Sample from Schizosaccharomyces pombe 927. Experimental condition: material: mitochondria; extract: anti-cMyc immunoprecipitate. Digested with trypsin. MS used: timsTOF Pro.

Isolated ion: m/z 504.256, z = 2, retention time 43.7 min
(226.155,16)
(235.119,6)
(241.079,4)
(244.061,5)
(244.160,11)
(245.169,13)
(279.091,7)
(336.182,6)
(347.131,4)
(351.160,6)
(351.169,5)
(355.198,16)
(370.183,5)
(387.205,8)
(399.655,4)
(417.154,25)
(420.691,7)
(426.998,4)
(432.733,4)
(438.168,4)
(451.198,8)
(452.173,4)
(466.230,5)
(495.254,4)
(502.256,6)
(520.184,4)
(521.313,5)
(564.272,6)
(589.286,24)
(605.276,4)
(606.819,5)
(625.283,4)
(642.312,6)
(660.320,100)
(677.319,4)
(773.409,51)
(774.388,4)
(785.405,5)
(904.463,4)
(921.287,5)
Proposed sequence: SFIASEEPK
Assignment confidence: very high
Modified residues: none
Chemical formula: C45H70N10O16
Monoisotopic mass: 1006.4971 Da
Intensity explained: 55%
Neutral mass: 1006.497 Da
Identified fragments: y(2)-H2O 226.155, y(3)-H2O 355.198, y(7)^2 387.205, precursor-H2O^2 495.254, y(4) 502.256, y(5) 589.286, y(6)-H2O 642.312, y(6) 660.320, y(7) 773.409